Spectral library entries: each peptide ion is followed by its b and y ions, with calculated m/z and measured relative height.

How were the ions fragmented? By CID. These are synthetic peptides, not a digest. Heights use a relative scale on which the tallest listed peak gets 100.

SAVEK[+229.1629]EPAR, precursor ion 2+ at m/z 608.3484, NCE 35
(175.119,8.00) [y1]
(246.156,1.00) [y2]
(258.145,2.00) [b3]
(343.209,60.99) [y3]
(372.726,2.00) [b5++]
(387.187,1.00) [b4]
(415.258,56.98) [y5++]
(437.248,3.00) [b6++]
(472.251,6.00) [y4]
(479.780,11.00) [y6++]
(485.774,3.00) [b7++]
(521.293,5.00) [b8++]
(529.314,20.00) [y7++]
(564.832,12.00) [y8++]
(744.445,20.00) [b5]
(829.509,8.00) [y5]
(873.488,100.00) [b6]
(958.552,7.00) [y6]
(970.541,3.00) [b7]
(1041.578,26.00) [b8]
(1057.620,16.00) [y7]

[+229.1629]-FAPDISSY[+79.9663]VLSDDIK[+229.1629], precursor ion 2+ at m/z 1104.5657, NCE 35
(376.276,30.00) [y1]
(377.239,27.00) [b1]
(448.276,54.98) [b2]
(489.360,75.00) [y2]
(545.328,7.00) [b3]
(604.387,50.00) [y3]
(660.355,100.00) [b4]
(674.834,2.00) [y9++]
(718.350,2.00) [y10++]
(719.414,14.00) [y4]
(773.440,34.01) [b5]
(774.892,11.00) [y11++]
(806.446,24.00) [y5]
(832.405,8.00) [y12++]
(860.472,17.00) [b6]
(880.931,6.00) [y13++]
(916.450,13.00) [y14++]
(919.530,26.00) [y6]
(947.504,13.00) [b7]
(1018.598,32.01) [y7]
(1190.533,7.00) [b8]
(1261.628,10.00) [y8]
(1289.602,16.00) [b9]
(1348.660,15.00) [y9]
(1402.686,21.00) [b10]
(1435.692,32.01) [y10]
(1489.718,5.00) [b11]
(1548.776,41.99) [y11]
(1604.745,33.01) [b12]
(1663.803,10.00) [y12]
(1719.772,40.99) [b13]
(1760.856,47.00) [y13]
(1831.893,17.00) [y14]
(1832.856,23.00) [b14]

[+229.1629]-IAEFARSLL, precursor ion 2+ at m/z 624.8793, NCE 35
(245.186,3.00) [y2]
(280.182,2.00) [y5++]
(343.254,37.01) [b1]
(414.291,17.00) [b2]
(459.274,60.99) [b6++]
(488.319,16.00) [y4]
(502.790,30.00) [b7++]
(543.334,47.00) [b3]
(559.356,100.00) [y5]
(690.402,24.00) [b4]
(706.425,42.99) [y6]
(761.440,22.00) [b5]
(835.467,15.00) [y7]
(906.504,74.02) [y8]
(1004.573,2.00) [b7]
(1117.657,1.00) [b8]

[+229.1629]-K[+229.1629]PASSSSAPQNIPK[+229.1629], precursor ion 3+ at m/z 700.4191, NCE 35
(294.218,1.00) [b1++]
(376.276,10.00) [y1]
(421.779,1.00) [b4++]
(463.287,15.00) [y6++]
(465.295,3.00) [b5++]
(473.328,100.00) [y2]
(498.806,2.00) [y7++]
(508.811,4.00) [b6++]
(542.322,1.00) [y8++]
(552.327,13.00) [b7++]
(586.413,9.00) [y3]
(587.428,14.00) [b1]
(587.845,52.00) [b8++]
(629.354,2.00) [y10++]
(636.372,7.00) [b9++]
(672.870,6.00) [y11++]
(684.481,5.00) [b2]
(708.388,1.00) [y12++]
(755.518,2.00) [b3]
(756.915,6.00) [y13++]
(757.422,50.00) [b11++]
(813.964,93.99) [b12++]
(828.514,3.00) [y5]
(842.550,2.00) [b4]
(862.491,2.00) [b13++]
(925.567,28.00) [y6]
(929.582,2.00) [b5]
(996.604,2.00) [y7]
(1016.614,2.00) [b6]
(1083.636,2.00) [y8]
(1103.646,3.00) [b7]
(1170.668,2.00) [y9]
(1174.683,29.00) [b8]

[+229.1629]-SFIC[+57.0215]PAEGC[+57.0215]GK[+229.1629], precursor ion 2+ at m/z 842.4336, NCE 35
(317.202,13.00) [b1]
(376.276,13.00) [y1]
(433.297,10.00) [y2]
(464.271,37.01) [b2]
(474.245,3.00) [y7++]
(554.260,4.00) [y8++]
(577.355,48.00) [b3]
(593.328,6.00) [y3]
(650.349,54.00) [y4]
(684.336,2.00) [y10++]
(737.385,64.01) [b4]
(779.392,14.00) [y5]
(850.429,8.00) [y6]
(905.475,10.00) [b6]
(947.482,100.00) [y7]
(1034.518,33.01) [b7]
(1091.539,6.00) [b8]
(1107.512,66.99) [y8]
(1220.596,18.99) [y9]
(1251.570,5.00) [b9]
(1308.591,6.00) [b10]
(1367.665,15.00) [y10]

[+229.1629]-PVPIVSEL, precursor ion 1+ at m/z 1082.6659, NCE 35
(426.291,24.00) [b2]
(523.344,1.00) [b3]
(636.428,18.99) [b4]
(657.382,5.00) [y6]
(735.497,21.00) [b5]
(822.529,10.00) [b6]
(951.571,100.00) [b7]

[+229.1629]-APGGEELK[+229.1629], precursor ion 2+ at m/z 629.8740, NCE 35
(301.207,38.99) [b1]
(376.276,17.00) [y1]
(398.260,1.00) [b2]
(455.282,2.00) [b3]
(479.774,21.00) [y7++]
(489.360,20.00) [y2]
(512.303,2.00) [b4]
(618.402,11.00) [y3]
(641.346,5.00) [b5]
(747.445,3.00) [y4]
(770.388,13.00) [b6]
(804.466,6.00) [y5]
(861.488,7.00) [y6]
(883.472,8.00) [b7]
(958.541,100.00) [y7]

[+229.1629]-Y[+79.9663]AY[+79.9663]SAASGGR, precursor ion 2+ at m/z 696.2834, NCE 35
(232.140,16.00) [y2]
(259.638,2.00) [y6++]
(289.162,31.01) [y3]
(303.154,5.00) [y7++]
(376.194,95.02) [y4]
(424.669,8.00) [y8++]
(447.231,66.02) [y5]
(460.187,7.00) [y9++]
(473.200,64.99) [b1]
(518.268,34.01) [y6]
(544.237,18.99) [b2]
(605.300,54.00) [y7]
(787.267,34.01) [b3]
(848.330,18.01) [y8]
(874.299,16.00) [b4]
(919.367,64.99) [y9]
(945.336,50.00) [b5]
(1016.373,100.00) [b6]
(1103.405,7.00) [b7]
(1160.426,12.00) [b8]
(1217.448,40.99) [b9]

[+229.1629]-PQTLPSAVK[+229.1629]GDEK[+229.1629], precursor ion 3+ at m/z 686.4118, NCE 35
(327.223,1.00) [b1]
(376.276,15.00) [y1]
(455.282,8.00) [b2]
(505.318,52.98) [y2]
(517.816,12.00) [y5++]
(556.329,18.01) [b3]
(567.350,9.00) [y6++]
(602.869,8.00) [y7++]
(620.345,3.00) [y3]
(646.385,4.00) [y8++]
(669.413,35.01) [b4]
(690.934,4.00) [b9++]
(694.911,34.01) [y9++]
(719.445,3.00) [b10++]
(751.453,18.01) [y10++]
(766.466,1.00) [b5]
(776.959,100.00) [b11++]
(801.977,17.00) [y11++]
(841.480,17.00) [b12++]
(853.498,3.00) [b6]
(866.006,7.00) [y12++]
(924.535,4.00) [b7]
(1023.604,6.00) [b8]
(1034.625,5.00) [y5]
(1133.693,2.00) [y6]
(1388.815,11.00) [y9]

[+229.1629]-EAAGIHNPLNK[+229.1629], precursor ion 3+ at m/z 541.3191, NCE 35
(350.731,12.00) [y4++]
(376.276,7.00) [y1]
(404.729,60.01) [b6++]
(407.753,6.00) [y5++]
(430.250,1.00) [b2]
(461.751,100.00) [b7++]
(476.282,9.00) [y6++]
(490.319,25.00) [y2]
(501.287,2.00) [b3]
(510.277,6.00) [b8++]
(558.308,17.00) [b4]
(566.819,6.00) [b9++]
(603.403,7.00) [y3]
(623.841,7.00) [b10++]
(632.372,1.00) [y10++]
(671.393,33.01) [b5]
(700.456,81.01) [y4]
(808.451,10.00) [b6]
(814.498,13.00) [y5]
(922.494,5.00) [b7]

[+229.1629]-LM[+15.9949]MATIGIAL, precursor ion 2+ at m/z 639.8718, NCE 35
(203.139,6.67) [y2]
(373.245,13.33) [y4]
(486.329,13.33) [y5]
(587.376,20.00) [y6]
(692.367,13.33) [b4]
(793.415,20.00) [b5]
(906.499,33.32) [b6]
(963.520,100.00) [b7]
(1076.604,20.00) [b8]

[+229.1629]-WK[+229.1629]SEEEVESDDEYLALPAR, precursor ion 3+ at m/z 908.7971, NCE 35
(387.257,1.00) [b2++]
(416.250,6.00) [b1]
(625.307,100.00) [y11++]
(689.828,1.00) [y12++]
(739.362,91.99) [y13++]
(773.507,9.00) [b2]
(803.883,32.01) [y14++]
(839.422,34.01) [b10++]
(860.539,5.00) [b3]
(868.405,3.00) [y15++]
(932.520,37.01) [y8]
(961.457,50.00) [b12++]
(976.442,4.00) [y17++]
(989.582,7.00) [b4]
(1042.989,33.01) [b13++]
(1047.547,34.01) [y9]
(1099.531,25.00) [b14++]
(1118.625,8.00) [b5]
(1135.049,37.99) [b15++]
(1162.574,15.00) [y10]
(1240.118,3.00) [b17++]
(1247.667,12.00) [b6]
(1249.606,47.00) [y11]
(1275.636,14.00) [b18++]
(1346.736,27.00) [b7]
(1378.649,25.00) [y12]
(1475.778,4.00) [b8]
(1477.717,12.00) [y13]
(1606.760,6.00) [y14]
(1735.802,6.00) [y15]
(1951.877,2.00) [y17]

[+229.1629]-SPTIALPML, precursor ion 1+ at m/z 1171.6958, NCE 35
(515.303,4.00) [b3]
(628.387,14.00) [b4]
(699.424,52.00) [b5]
(812.508,100.00) [b6]
(855.501,3.00) [y8]
(909.561,2.00) [b7]
(1040.601,18.01) [b8]

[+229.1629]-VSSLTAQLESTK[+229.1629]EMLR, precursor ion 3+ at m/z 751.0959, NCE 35
(288.203,2.86) [y2]
(329.239,17.14) [b1]
(416.271,10.00) [b2]
(419.243,22.85) [y3]
(453.276,2.86) [y5++]
(503.303,22.85) [b3]
(503.799,11.43) [y6++]
(547.315,67.14) [y7++]
(548.286,27.15) [y4]
(611.837,7.14) [y8++]
(616.387,28.56) [b4]
(668.379,17.14) [y9++]
(717.434,34.28) [b5]
(732.408,24.28) [y10++]
(767.927,5.71) [y11++]
(788.472,25.71) [b6]
(818.451,25.71) [y12++]
(852.501,7.14) [b12++]
(874.993,12.85) [y13++]
(905.544,5.71) [y5]
(916.530,52.88) [b7]
(918.509,38.57) [y14++]
(962.025,100.00) [y15++]
(982.542,37.13) [b14++]
(1006.592,8.57) [y6]
(1029.614,14.28) [b8]
(1039.084,38.57) [b15++]
(1093.624,14.28) [y7]
(1158.657,21.42) [b9]
(1222.666,12.85) [y8]
(1245.689,2.86) [b10]
(1335.750,8.57) [y9]
(1346.736,8.57) [b11]
(1463.809,2.86) [y10]
(1635.894,1.43) [y12]